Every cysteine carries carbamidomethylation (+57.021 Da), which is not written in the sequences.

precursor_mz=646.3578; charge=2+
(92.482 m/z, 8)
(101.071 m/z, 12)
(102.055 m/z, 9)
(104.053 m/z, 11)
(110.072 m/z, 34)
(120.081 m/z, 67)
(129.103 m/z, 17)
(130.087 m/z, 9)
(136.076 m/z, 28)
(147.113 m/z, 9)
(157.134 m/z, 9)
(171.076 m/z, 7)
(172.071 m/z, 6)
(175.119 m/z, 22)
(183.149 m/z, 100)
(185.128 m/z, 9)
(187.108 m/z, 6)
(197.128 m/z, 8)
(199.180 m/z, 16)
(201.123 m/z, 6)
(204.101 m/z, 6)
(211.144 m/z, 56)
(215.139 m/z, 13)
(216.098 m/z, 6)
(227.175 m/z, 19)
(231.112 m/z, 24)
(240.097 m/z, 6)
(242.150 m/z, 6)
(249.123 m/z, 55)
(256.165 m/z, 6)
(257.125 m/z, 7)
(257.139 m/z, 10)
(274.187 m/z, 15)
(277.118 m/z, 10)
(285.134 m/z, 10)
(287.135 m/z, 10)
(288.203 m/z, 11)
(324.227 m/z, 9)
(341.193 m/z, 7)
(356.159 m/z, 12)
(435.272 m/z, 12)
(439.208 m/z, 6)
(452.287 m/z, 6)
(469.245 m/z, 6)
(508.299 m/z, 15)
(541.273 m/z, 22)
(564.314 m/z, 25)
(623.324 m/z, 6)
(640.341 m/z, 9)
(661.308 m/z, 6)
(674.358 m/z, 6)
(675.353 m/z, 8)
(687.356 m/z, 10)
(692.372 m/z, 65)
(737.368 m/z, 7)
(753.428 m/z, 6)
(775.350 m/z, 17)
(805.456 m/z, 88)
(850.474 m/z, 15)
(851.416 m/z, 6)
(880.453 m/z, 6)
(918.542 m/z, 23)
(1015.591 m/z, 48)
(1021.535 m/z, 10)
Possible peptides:
1) EFPIIQEFIR (0.99)
PTMs: none
Calculated mass: 1290.6972 Da
Precursor mass error: +3.0 ppm
Intensity explained: 62%
Bond coverage: 8 of 9
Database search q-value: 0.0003
Precursor neutral mass: 1290.701 Da
Order not shown by the fragments: E1-F2
Identified fragments:
(92.482 m/z, 8) <?>
(101.071 m/z, 12) <imm Q>
(102.055 m/z, 9) <a1>
(104.053 m/z, 11) <?>
(110.072 m/z, 34) <?>
(120.081 m/z, 67) <imm F>
(129.103 m/z, 17) <?>
(130.087 m/z, 9) <?>
(136.076 m/z, 28) <?>
(147.113 m/z, 9) <?>
(157.134 m/z, 9) <?>
(171.076 m/z, 7) <?>
(172.071 m/z, 6) <?>
(175.119 m/z, 22) <y1>
(183.149 m/z, 100) <internal PI-CO>
(185.128 m/z, 9) <?>
(187.108 m/z, 6) <?>
(197.128 m/z, 8) <?>
(199.180 m/z, 16) <internal II-CO>
(201.123 m/z, 6) <?>
(204.101 m/z, 6) <?>
(211.144 m/z, 56) <internal PI>
(215.139 m/z, 13) <?>
(216.098 m/z, 6) <?>
(227.175 m/z, 19) <internal II>
(231.112 m/z, 24) <?>
(240.097 m/z, 6) <?>
(242.150 m/z, 6) <internal IQ>
(249.123 m/z, 55) <a2>
(256.165 m/z, 6) <?>
(257.125 m/z, 7) <?>
(257.139 m/z, 10) <?>
(274.187 m/z, 15) <?>
(277.118 m/z, 10) <b2>
(285.134 m/z, 10) <?>
(287.135 m/z, 10) <?>
(288.203 m/z, 11) <y2>
(324.227 m/z, 9) <internal PII>
(341.193 m/z, 7) <?>
(356.159 m/z, 12) <b3-H2O>
(435.272 m/z, 12) <y3>
(439.208 m/z, 6) <?>
(452.287 m/z, 6) <internal PIIQ>
(469.245 m/z, 6) <b4-H2O>
(508.299 m/z, 15) <y8^2>
(541.273 m/z, 22) <?>
(564.314 m/z, 25) <y4>
(623.324 m/z, 6) <?>
(640.341 m/z, 9) <?>
(661.308 m/z, 6) <?>
(674.358 m/z, 6) <y5-H2O>
(675.353 m/z, 8) <?>
(687.356 m/z, 10) <?>
(692.372 m/z, 65) <y5>
(737.368 m/z, 7) <?>
(753.428 m/z, 6) <?>
(775.350 m/z, 17) <?>
(805.456 m/z, 88) <y6>
(850.474 m/z, 15) <?>
(851.416 m/z, 6) <?>
(880.453 m/z, 6) <?>
(918.542 m/z, 23) <y7>
(1015.591 m/z, 48) <y8>
(1021.535 m/z, 10) <?>

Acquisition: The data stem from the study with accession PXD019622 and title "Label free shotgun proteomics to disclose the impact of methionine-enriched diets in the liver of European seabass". Taxonomy: Dicentrarchus labrax. Sample details: material: liver; time: 85 days of feeding. The peptides come from proteins digested with trypsin. Acquisition instrument: Q Exactive.